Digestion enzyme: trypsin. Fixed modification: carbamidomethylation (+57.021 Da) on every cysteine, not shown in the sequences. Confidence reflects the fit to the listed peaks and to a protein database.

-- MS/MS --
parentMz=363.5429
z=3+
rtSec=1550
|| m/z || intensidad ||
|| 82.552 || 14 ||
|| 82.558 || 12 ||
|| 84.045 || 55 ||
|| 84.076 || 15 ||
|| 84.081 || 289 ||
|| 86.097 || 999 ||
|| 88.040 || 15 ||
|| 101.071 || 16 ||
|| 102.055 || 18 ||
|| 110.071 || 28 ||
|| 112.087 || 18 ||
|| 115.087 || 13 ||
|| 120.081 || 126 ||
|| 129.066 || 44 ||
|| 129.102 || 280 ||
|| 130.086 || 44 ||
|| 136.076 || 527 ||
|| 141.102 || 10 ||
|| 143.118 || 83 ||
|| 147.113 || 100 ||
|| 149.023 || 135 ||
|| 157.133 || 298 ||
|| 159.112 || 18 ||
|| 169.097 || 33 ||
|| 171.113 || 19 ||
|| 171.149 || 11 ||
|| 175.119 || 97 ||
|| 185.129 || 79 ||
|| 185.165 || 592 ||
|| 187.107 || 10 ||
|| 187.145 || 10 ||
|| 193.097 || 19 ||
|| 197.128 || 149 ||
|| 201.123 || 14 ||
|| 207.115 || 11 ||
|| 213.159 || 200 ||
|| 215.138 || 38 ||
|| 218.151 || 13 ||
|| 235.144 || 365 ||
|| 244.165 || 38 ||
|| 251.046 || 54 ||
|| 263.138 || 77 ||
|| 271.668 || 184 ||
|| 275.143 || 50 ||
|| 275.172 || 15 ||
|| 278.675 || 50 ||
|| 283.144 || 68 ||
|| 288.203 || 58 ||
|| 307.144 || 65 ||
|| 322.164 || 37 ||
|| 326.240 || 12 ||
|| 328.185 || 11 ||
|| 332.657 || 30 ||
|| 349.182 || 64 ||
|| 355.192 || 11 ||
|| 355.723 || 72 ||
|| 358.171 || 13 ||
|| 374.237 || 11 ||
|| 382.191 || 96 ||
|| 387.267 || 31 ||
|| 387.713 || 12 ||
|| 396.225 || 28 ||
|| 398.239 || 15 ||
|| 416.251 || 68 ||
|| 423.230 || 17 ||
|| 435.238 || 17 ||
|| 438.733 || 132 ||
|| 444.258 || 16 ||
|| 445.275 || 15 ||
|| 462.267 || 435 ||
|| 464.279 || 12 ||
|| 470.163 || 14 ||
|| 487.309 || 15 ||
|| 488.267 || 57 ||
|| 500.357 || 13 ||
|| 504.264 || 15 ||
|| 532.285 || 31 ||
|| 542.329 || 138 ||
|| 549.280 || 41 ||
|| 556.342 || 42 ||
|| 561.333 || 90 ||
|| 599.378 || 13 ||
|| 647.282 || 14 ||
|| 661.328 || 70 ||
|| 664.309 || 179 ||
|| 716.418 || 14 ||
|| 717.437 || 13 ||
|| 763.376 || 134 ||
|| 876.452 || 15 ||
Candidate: IVLVDNKCK - 99%
Modified residues: only the fixed ones; Chemical formula: C47H85N13O14S; Theoretical neutral mass: 1087.6060 Da; Mass error: +0.8 ppm; Bonds covered: 8 of 8; Protein: Immunoglobulin J chain (JCHAIN, P01591); Organism: Homo sapiens; Order not fixed by the main ion series: none
Fragment matches: {"84.081": "K-NH3 immonium", "86.097": "L/I immonium", "88.040": "D immonium", "129.102": "y1-H2O", "130.086": "y1-NH3", "147.113": "y1", "185.165": "a2", "213.159": "b2", "275.143": "y4++", "307.144": "y2", "326.240": "b3", "328.185": "LVD internal", "332.657": "y5++", "358.171": "DNK internal", "382.191": "y6++", "435.238": "y3", "438.733": "y7++", "488.267": "y8++", "549.280": "y4", "647.282": "y5-NH3", "664.309": "y5", "763.376": "y6", "876.452": "y7"}